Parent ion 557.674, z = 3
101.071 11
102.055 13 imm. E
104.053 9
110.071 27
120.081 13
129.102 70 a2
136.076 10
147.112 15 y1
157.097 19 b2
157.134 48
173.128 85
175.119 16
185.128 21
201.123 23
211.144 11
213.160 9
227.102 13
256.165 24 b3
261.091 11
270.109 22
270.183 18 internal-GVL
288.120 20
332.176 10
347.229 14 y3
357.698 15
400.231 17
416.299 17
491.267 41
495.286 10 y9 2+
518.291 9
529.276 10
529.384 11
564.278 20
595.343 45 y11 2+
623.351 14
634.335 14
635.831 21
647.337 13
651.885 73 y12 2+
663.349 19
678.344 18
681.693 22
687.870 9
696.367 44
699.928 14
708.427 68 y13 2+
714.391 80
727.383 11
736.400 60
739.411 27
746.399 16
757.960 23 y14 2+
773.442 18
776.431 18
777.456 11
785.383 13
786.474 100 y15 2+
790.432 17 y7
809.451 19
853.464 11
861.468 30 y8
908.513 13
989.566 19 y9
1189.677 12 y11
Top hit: VGVLLSIKAGKEETVK (0.99)
Theoretical neutral mass: 1669.9978 Da; Share of listed intensity explained: 37%; From protein: Elongation factor Ts (tsf, B2UPX5); Location: 164-179; Taxon: Akkermansia muciniphila; Residues the ladder does not order: S6-I7, G10-E13, T14-V15

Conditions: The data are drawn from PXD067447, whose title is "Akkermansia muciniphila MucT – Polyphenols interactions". The biological source of the sample is Akkermansia muciniphila ATCC BAA-835. Conditions of this sample: strain: MucT (ATCC BAA-835); material: cells; medium: basal medium; treatment: vehicle control; time: 12 h. Peptides were generated by digestion with trypsin. Acquisition: HCD on Orbitrap Exploris 480.